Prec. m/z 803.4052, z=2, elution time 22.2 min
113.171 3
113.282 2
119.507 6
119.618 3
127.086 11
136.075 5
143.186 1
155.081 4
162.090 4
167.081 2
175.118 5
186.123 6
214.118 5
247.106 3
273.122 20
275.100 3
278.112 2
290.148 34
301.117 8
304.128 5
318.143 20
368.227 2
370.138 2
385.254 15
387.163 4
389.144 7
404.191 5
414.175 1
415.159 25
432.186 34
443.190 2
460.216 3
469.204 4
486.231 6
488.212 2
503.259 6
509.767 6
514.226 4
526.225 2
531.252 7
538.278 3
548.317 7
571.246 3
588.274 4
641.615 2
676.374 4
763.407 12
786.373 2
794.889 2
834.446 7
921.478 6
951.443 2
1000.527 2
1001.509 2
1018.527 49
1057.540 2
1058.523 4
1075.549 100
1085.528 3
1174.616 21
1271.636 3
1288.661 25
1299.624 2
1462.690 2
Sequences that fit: {"[Delta:H(2)C(2)]-QYNVGPSASQYPLR": "80%", "something else": "20%"}
Explained peaks:
175.12  y1
385.25  y3
548.32  y4
676.37  y5
763.41  y6
834.45  y7
921.48  y8
1018.53  y9
509.77  y9^2+
1075.55  y10
538.28  y10^2+
1174.62  y11
1288.66  y12
155.08  b1
318.14  b2
432.19  b3
531.25  b4
588.27  b5
368.23  y3-17
1001.51  y9-17
1057.54  y10-18
1058.52  y10-17
1271.64  y12-17
301.12  b2-17
414.18  b3-18
415.16  b3-17
514.23  b4-17
571.25  b5-17
127.09  a1
290.15  a2
404.19  a3
503.26  a4
794.89  prec-17^2+
186.12  internal-NV-28
214.12  internal-NV
278.11  internal-YN
136.08  imm(Y)

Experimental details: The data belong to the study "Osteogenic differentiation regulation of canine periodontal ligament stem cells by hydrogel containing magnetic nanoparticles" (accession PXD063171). Sample: Canis lupus lupus. Peptides were generated by digestion with trypsin. Tandem mass spectra were obtained on Q Exactive.